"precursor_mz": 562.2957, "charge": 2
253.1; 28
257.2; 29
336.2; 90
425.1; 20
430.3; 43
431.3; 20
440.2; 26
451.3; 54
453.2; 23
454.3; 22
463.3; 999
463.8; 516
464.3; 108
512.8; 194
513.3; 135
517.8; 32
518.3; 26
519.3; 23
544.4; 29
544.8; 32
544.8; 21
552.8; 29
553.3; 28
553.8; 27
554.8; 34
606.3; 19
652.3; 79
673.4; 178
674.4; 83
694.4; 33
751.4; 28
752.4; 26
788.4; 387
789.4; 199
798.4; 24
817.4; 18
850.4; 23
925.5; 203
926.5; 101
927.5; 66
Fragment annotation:
- y(2)-NH3, 257.2
- b(3), 336.2
- y(4), 430.3
- b(4), 451.3
- y(8)++, 463.3
- y(9)++, 512.8
- y(5), 544.4
- prec-H2O++, 553.3
- y(6), 673.4
- y(6) isotope, 674.4
- b(6), 694.4
- b(7), 751.4
- y(7), 788.4
- y(7) isotope, 789.4
- b(8), 850.4
- y(8), 925.5
- y(8) isotope, 926.5
Possible peptides:
  VVHDENGVVR (0.99)
Mods: none
Calculated mass: 1122.5782 Da
Bonds covered: 8 of 9
Protein match: Iron transporter SMF3 (SMF3, Q12078)
Protein positions: 403-412
Observed mass: 1122.577 Da
Peptide ends: one end was not made by the enzyme
Order not fixed by the main ion series: V9-R10

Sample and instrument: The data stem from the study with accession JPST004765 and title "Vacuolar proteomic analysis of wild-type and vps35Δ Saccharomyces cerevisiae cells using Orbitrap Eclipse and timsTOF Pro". The sample originates from Saccharomyces cerevisiae. Sample conditions: strain: BY4741; material: isolated vacuoles; genotype: wild type; time: stationary phase. Enzyme used for proteolysis: trypsin. The fragment scans are low resolution (about ±0.5 m/z).